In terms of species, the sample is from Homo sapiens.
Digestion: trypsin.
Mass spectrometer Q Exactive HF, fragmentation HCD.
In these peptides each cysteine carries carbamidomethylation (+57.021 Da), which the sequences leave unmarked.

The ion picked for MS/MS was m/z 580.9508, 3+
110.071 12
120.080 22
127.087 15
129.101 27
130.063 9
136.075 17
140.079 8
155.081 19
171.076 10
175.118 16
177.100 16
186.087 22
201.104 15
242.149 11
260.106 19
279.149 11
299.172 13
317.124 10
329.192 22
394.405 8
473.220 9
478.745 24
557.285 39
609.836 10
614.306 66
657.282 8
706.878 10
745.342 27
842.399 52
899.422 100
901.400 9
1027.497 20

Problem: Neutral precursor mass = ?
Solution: (m/z − 1.00728) × 3 = 1739.831 Da.

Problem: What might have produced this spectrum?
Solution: GGAQLGVMQGPMGPMGPR, probability 0.99

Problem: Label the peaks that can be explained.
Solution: int(GP-CO) at 127.087 | int(GP) at 155.081 | y1 at 175.118 | b3 at 186.087 | int(QL) at 242.149 | int(MQ) at 260.106 | y5^2 at 279.149 | int(QLG) at 299.172 | int(MQG) at 317.124 | y3 at 329.192 | y5 at 557.285 | y6 at 614.306 | y7 at 745.342 | y8 at 842.399 | y9 at 899.422

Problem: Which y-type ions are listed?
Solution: y1, y3, y5, y6, y7, y8 and y9.

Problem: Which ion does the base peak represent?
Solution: The ion y9 gives the peak at m/z 899.422; it corresponds to the last 9 residues (GPMGPMGPR), charge 1+.